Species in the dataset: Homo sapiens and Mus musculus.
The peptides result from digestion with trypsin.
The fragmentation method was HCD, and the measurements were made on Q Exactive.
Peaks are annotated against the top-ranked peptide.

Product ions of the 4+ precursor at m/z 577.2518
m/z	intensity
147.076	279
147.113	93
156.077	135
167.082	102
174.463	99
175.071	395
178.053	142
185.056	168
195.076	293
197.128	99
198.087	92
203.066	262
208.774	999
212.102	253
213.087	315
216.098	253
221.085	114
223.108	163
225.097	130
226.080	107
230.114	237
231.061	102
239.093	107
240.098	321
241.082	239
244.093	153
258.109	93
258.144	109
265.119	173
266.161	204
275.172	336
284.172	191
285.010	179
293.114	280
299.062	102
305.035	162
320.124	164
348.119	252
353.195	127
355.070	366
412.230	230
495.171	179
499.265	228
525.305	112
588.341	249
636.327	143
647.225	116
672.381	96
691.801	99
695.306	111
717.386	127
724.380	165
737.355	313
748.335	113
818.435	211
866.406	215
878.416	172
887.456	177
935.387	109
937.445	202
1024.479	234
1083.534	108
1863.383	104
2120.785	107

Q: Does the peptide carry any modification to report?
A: None to report.

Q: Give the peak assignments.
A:
  147.076 y1
  275.172 y2
  412.230 y3
  499.265 y4
  636.327 y5
  866.406 y7
  937.445 y8
  1024.479 y9
  691.801 y12++
  748.335 y13++
  203.066 b2
  495.171 b4
  258.144 y2-NH3
  185.056 b2-H2O
  348.119 b3-H2O
  175.071 a2
  353.195 internal SHK

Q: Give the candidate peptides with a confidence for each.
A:
1. DSYETSQLDDQSAETHSHKQ 0.99

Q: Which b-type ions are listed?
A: b2 and b4.

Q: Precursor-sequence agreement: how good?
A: Calc. m/z 577.2505, error +2.2 ppm.